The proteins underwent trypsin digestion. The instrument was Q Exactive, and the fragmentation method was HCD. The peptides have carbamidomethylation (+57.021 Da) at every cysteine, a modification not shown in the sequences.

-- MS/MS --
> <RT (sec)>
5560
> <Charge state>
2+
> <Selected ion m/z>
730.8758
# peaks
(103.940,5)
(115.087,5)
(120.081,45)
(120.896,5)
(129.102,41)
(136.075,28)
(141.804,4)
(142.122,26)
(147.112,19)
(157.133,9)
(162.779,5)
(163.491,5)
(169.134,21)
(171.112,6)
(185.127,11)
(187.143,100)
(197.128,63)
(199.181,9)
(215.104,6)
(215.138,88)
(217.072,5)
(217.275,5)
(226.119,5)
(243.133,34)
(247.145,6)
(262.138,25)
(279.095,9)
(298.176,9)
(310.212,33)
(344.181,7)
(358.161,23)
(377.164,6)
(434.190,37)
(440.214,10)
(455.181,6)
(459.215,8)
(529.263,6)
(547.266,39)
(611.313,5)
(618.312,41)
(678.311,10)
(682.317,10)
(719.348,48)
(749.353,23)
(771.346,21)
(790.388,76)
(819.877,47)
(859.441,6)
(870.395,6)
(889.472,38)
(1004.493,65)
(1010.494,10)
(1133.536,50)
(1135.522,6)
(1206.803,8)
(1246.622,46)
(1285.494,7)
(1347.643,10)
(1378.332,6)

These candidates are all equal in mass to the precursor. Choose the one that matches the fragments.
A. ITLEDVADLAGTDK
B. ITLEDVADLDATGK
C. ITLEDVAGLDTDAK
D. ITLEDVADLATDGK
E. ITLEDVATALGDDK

Best fit: E
Matched b and y ion counts: 10 for A, 9 for B, 9 for C, 9 for D and 14 for E.

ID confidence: 99%
Fragment assignments: 147.112 y1, 262.138 y2, 377.164 y3, 434.190 y4, 547.266 y5, 618.312 y6, 719.348 y7, 790.388 y8, 889.472 y9, 1004.493 y10, 1133.536 y11, 1246.622 y12, 1347.643 y13, 215.138 b2, 129.102 y1-H2O, 529.263 y5-H2O, 197.128 b2-H2O, 310.212 b3-H2O, 187.143 a2, 157.133 int AL-CO, 171.112 int VA, 185.127 int AL, 243.133 int LE, 344.181 int TLE, 358.161 int LED